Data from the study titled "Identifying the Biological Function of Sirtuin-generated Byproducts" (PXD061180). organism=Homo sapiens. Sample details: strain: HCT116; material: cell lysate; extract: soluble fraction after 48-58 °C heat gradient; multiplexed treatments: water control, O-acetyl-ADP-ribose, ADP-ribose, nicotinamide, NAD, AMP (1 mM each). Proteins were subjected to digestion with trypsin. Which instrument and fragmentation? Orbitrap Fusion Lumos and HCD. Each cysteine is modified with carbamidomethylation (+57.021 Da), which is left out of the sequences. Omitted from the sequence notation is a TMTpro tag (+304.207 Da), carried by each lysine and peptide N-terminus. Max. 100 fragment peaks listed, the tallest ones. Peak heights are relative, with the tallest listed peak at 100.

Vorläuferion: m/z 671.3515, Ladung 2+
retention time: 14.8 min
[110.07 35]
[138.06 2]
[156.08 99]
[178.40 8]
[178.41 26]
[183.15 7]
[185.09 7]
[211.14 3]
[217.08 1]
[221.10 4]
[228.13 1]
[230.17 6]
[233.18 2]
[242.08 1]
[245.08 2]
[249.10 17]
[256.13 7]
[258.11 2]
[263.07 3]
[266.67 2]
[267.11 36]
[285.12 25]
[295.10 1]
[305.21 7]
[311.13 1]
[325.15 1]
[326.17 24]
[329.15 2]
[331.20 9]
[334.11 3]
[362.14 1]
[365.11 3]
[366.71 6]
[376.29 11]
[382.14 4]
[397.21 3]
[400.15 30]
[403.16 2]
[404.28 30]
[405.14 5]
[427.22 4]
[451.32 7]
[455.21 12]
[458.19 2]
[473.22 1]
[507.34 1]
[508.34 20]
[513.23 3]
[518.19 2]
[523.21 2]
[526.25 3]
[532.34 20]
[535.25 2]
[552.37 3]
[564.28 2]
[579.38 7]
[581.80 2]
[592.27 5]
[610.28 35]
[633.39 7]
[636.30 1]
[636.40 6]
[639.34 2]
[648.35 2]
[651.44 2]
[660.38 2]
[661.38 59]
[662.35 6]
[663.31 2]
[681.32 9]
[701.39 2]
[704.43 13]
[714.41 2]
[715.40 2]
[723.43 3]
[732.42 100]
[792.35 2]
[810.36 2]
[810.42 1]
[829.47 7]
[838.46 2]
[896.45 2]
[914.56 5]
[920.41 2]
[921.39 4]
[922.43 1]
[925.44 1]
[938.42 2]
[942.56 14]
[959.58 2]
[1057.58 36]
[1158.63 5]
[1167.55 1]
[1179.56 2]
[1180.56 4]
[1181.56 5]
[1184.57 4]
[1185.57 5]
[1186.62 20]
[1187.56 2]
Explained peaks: 156.08 [y1 +H] | 285.12 [y2 +E] | 400.15 [y3 +D] | 513.23 [y4 +I] | 610.28 [y5 +P] | 681.32 [y6 +A] | 810.36 [y7 +E] | 938.42 [y8 +Q] | 404.28 [b1 +V] | 532.34 [b2 +Q] | 661.38 [b3 +E] | 732.42 [b4 +A] | 829.47 [b5 +P] | 942.56 [b6 +I] | 1057.58 [b7 +D] | 1186.62 [b8 +E] | 267.11 [y2-H2O] | 382.14 [y3-H2O] | 592.27 [y5-H2O] | 663.31 [y6-H2O] | 792.35 [y7-H2O] | 920.41 [y8-H2O] | 921.39 [y8-NH3] | 714.41 [b4-H2O] | 715.40 [b4-NH3] | 376.29 [a1] | 633.39 [a3] | 704.43 [a4] | 914.56 [a6] | 1158.63 [a8] | 662.35 [precursor-H2O 2+] | 183.15 [internal PI-CO] | 211.14 [internal PI] | 217.08 [internal DE-CO] | 245.08 [internal DE] | 258.11 [internal QE] | 311.13 [internal QEA-H2O] | 326.17 [internal PID] | 329.15 [internal QEA] | 397.21 [internal APID] | 455.21 [internal PIDE] | 110.07 [imm(H)] | 305.21 [cleaved tag]
Likeliest peptide: VQEAPIDEH
P(correct): 99%
Not ruled out: -
Modified residues: only the fixed ones | Elemental formula: C52[13C]7H93N13[15N]2O20 | Error: -0.9 ppm | Intensity explained: 76% | Protein match: Guanidinoacetate N-methyltransferase (GAMT, Q14353) | Organism: Homo sapiens | Precursor neutral mass: 1340.688 Da | Cleavage: one end was not made by the enzyme | Stretches of unproven order: none